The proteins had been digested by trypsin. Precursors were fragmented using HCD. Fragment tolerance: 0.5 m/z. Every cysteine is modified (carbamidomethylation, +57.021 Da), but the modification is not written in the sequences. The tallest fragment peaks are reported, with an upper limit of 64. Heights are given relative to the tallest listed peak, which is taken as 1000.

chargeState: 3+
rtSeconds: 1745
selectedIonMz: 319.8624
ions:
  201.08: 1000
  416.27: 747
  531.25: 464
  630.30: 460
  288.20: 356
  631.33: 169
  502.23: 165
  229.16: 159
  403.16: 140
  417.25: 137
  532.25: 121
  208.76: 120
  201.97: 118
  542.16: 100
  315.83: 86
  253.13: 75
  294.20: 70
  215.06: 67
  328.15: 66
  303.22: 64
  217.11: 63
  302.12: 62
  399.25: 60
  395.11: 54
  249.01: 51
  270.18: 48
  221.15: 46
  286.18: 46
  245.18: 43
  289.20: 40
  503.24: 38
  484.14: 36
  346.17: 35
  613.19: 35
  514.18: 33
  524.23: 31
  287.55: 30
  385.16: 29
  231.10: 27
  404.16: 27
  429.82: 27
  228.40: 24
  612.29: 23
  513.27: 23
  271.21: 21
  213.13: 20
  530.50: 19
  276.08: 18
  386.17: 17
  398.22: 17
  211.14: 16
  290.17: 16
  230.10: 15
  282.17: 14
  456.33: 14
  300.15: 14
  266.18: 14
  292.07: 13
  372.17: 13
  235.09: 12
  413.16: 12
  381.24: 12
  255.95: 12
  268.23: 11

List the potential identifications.
VDIVDLRK
Conf.: very strong, 99%
Runners-up: -

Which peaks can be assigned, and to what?
| m/z | ion |
|---|---|
| 416.27 | y3 |
| 531.25 | y4 |
| 630.30 | y5 |
| 631.33 | y5 M+1 |
| 417.25 | y3 M+1 |
| 532.25 | y4 M+1 |
| 208.76 | y3^2 |
| 542.16 | b5 |
| 315.83 | y5^2 |
| 215.06 | b2 |
| 303.22 | y2 |
| 524.23 | b5-H2O |
| 429.82 | y7^2 |

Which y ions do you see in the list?
y2, y3, y4, y5 and y7.

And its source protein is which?
Phosphate import ATP-binding protein PstB 1 (pstB1, P46342), residues 87 to 94.